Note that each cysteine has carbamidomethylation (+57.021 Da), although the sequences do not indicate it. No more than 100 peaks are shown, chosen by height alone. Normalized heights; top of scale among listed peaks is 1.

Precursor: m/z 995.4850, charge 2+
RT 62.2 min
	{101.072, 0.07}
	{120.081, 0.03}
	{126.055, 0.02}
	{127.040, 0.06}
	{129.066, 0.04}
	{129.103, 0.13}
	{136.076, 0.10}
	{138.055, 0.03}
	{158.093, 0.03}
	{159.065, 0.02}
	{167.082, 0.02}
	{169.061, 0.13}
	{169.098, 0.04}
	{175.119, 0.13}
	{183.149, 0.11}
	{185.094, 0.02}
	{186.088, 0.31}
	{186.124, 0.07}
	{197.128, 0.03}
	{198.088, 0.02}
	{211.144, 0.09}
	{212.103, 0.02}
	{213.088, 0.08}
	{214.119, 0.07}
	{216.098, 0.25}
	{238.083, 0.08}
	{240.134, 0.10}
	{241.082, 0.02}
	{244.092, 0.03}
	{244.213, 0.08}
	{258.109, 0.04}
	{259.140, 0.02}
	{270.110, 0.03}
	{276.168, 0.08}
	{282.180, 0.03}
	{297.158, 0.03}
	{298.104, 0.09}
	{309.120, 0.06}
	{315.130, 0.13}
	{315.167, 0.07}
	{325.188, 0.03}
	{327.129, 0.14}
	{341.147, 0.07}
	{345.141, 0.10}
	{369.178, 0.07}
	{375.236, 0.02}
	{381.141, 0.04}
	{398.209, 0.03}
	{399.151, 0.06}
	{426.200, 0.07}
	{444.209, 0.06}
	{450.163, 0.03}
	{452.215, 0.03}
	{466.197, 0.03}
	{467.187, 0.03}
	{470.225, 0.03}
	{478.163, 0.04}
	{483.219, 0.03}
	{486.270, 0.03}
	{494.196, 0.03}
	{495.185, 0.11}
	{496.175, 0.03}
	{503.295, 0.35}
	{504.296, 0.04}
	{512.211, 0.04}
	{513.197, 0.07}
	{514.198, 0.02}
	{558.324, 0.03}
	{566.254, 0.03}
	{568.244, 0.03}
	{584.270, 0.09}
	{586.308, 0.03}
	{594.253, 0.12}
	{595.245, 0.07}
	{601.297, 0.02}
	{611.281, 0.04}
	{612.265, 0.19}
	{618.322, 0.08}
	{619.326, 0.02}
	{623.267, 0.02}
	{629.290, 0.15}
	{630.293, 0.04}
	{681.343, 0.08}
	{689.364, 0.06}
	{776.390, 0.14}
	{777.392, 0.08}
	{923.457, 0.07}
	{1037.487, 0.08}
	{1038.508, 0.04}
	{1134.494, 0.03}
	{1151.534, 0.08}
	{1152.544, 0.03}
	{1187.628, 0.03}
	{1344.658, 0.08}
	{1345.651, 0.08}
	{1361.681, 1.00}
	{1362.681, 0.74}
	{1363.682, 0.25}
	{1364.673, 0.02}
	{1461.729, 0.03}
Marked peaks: 101.072 is imm(Q); 120.081 is imm(F); 158.093 is a2; 169.061 is b2-NH3; 175.119 is y1; 183.149 is int PL-CO; 186.088 is b2; 186.124 is int NV-CO; 197.128 is int VP; 198.088 is int TN-H2O; 211.144 is int PL; 214.119 is int NV; 216.098 is int TN; 244.092 is int DQ; 258.109 is int QE; 259.140 is y2-NH3; 276.168 is y2; 297.158 is int TNV-H2O; 298.104 is b3-NH3; 315.130 is b3; 315.167 is int TNV; 325.188 is int PLN; 327.129 is int ETN-H2O; 345.141 is int ETN; 375.236 is y3; 399.151 is b4-NH3; 444.209 is int ETNV; 486.270 is y4-NH3; 503.295 is y4; 504.296 is y4 M+1; 512.211 is b5-H2O; 513.197 is b5-NH3; 514.198 is b5-NH3 M+1; 601.297 is y5-NH3; 611.281 is b6-H2O; 612.265 is b6-NH3; 618.322 is y5; 619.326 is y5 M+1; 629.290 is b6; 630.293 is b6 M+1; 681.343 is y12++; 689.364 is y6; 776.390 is y7; 777.392 is y7 M+1; 923.457 is y8; 1151.534 is y10; 1152.544 is y10 M+1; 1344.658 is y12-NH3; 1345.651 is y12-NH3 M+1; 1361.681 is y12; 1362.681 is y12 M+1; 1363.682 is y12 M+2; 1364.673 is y12 M+3
Call: GQETNVPLNNFSADQVTR
P(correct): 99%
Theoretical neutral mass: 1988.9552 Da | Precursor error: +0.1 ppm | Share of listed intensity explained: 73% | From protein: NADH dehydrogenase [ubiquinone] 1 alpha subcomplex subunit 2 (NDUFA2, O43678) | Residues: 72-89 | Organism: Homo sapiens | Measured neutral mass: 1988.955 Da

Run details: Derived from Homo sapiens. Sample details: material: primary macrophages; treatment: uninfected; time: 6 h; extract: phosphopeptide enrichment (iron affinity); method: Q Exactive positive DDA top10 HCD, 110 min gradient. Method used for fragmentation: HCD.